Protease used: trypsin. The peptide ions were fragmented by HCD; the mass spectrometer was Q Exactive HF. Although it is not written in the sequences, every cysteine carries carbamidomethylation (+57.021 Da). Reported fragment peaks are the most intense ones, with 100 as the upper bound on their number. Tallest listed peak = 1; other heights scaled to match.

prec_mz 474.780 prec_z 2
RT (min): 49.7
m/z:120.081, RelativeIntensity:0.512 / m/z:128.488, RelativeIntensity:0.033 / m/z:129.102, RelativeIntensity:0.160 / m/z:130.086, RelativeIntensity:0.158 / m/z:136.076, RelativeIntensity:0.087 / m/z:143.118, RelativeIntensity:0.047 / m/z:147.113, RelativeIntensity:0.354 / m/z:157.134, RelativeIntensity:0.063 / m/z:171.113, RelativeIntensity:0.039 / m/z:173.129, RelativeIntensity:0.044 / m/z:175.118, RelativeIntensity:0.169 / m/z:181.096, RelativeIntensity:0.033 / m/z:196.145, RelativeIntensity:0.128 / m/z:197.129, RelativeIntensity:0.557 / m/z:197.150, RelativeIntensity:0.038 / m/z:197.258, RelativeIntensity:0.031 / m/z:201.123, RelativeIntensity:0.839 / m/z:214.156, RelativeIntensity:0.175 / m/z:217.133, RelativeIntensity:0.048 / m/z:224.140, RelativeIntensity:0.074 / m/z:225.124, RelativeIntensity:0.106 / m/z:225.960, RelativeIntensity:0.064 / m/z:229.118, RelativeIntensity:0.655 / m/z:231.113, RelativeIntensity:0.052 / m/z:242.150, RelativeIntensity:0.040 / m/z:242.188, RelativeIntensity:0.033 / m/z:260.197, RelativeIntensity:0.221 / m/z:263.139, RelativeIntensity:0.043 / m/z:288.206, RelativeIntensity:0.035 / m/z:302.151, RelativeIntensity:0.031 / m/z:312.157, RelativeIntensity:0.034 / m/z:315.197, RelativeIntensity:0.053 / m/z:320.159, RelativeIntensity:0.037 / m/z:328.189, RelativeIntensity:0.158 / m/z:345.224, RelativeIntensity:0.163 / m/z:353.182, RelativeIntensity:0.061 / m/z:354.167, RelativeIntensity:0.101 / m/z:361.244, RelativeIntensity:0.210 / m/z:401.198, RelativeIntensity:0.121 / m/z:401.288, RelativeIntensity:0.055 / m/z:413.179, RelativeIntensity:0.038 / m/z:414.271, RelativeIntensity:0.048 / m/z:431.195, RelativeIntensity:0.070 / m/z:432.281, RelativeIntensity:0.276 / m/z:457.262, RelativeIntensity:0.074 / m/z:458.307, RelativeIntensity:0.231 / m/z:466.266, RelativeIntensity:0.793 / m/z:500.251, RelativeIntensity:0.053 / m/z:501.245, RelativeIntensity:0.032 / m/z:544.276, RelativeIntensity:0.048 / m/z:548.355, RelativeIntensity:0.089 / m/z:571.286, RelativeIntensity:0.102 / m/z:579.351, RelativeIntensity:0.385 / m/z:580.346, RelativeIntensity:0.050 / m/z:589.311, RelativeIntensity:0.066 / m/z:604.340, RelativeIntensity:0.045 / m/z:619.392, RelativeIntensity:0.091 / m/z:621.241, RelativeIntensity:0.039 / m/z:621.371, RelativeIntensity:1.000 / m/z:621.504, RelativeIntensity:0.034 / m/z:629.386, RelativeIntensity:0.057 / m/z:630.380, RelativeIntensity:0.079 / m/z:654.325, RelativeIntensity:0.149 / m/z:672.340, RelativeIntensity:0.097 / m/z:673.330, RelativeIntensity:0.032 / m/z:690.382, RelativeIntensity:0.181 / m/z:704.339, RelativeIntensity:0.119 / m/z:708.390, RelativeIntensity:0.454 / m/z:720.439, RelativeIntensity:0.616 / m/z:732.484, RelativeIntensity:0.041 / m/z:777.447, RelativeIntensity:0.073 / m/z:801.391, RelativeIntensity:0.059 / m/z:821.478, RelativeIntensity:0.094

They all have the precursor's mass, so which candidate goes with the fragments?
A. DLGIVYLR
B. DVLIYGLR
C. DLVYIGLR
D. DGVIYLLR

C
Match counts for b and y ions: 4 for A, 6 for B, 9 for C and 3 for D.

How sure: 0.99
Annotation: Imm-Y 136.076; int(IG-CO) 143.118; int(IG) 171.113; y(1) 175.118; a(2) 201.123; b(2) 229.118; int(VY) 263.139; y(2) 288.206; b(3) 328.189; y(3) 345.224; y(4) 458.307; parent-NH3(2+) 466.266; b(5) 604.340; y(5) 621.371; y(6) 720.439